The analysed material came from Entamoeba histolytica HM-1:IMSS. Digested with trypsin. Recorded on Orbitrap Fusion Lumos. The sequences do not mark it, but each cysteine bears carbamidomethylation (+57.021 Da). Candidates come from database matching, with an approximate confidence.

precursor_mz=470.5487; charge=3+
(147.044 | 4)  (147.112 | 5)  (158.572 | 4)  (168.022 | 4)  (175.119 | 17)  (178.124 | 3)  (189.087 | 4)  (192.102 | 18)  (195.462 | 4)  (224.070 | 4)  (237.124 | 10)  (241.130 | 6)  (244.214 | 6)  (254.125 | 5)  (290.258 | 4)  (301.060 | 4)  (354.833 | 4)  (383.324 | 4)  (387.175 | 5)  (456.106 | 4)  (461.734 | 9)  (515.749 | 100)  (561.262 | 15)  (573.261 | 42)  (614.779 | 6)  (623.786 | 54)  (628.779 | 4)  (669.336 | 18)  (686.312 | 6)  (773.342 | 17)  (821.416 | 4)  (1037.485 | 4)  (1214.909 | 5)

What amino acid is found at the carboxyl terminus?
It is arginine (R).

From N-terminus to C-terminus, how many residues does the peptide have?
11 residues.

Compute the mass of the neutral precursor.
A neutral mass of 1408.624 Da follows from (m/z − 1.00728) × 3.

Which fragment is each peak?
{"175.12": "y1", "237.12": "a2", "387.18": "y6^2+", "515.75": "y8^2+", "561.26": "y4", "573.26": "y9^2+", "614.78": "y10-18^2+", "623.79": "y10^2+", "773.34": "y6"}

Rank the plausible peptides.
YTDTRPDEQER
Est. probability: 0.99

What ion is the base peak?
Ion: y8^2+. m/z: 515.749. Corresponds to the last 8 residues (TRPDEQER), charge 2+.